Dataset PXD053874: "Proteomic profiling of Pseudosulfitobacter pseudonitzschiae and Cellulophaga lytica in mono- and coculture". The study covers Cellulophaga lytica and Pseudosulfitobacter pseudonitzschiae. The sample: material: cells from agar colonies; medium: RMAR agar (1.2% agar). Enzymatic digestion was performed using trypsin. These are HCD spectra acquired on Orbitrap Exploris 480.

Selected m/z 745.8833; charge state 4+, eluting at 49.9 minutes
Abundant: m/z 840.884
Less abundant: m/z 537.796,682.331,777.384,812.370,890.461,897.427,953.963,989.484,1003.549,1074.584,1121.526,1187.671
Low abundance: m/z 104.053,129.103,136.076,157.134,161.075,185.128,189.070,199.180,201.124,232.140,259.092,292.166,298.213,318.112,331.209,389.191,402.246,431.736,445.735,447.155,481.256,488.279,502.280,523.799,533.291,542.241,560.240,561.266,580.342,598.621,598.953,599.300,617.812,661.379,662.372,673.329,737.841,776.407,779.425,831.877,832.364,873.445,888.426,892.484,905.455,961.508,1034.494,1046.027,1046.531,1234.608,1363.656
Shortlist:
#1 YKELQDIIAILGMEELSEEDKMAVGR, probability 0.99
Explained intensity: 90%
Cleavages seen: 19 of 25
Organism: Cellulophaga lytica
Neutral mass: 2979.504 Da
Peak identities: y2 232.140, y3 331.209, y4 402.246, y5 533.291, y6 661.379, y7 776.407, y8 905.455, y9 1034.494, y10 1121.526, y10++ 561.266, y11 1234.608, y11++ 617.812, y12 1363.656, y12++ 682.331, y14++ 812.370, y15++ 840.884, y16++ 897.427, y16+++ 598.621, y17++ 953.963, y18++ 989.484, y19++ 1046.027, b2 292.166, b6 777.384, b6++ 389.191, b7 890.461, b7++ 445.735, b8 1003.549, b8++ 502.280, b9 1074.584, b9++ 537.796, b10 1187.671, y8-NH3 888.426, y12-H2O++ 673.329, y13-H2O++ 737.841, y15-H2O++ 831.877, y15-NH3++ 832.364, b7-NH3 873.445, internal-IA-CO 157.134, internal-GM-CO 161.075, internal-IA 185.128, internal-GM 189.070, internal-LS 201.124, internal-EE 259.092, internal-IIA 298.213, internal-GME 318.112, internal-GMEE 447.155, Imm-M 104.053, Imm-Y 136.076, y16+++ 13C 598.953, y19++ 13C 1046.531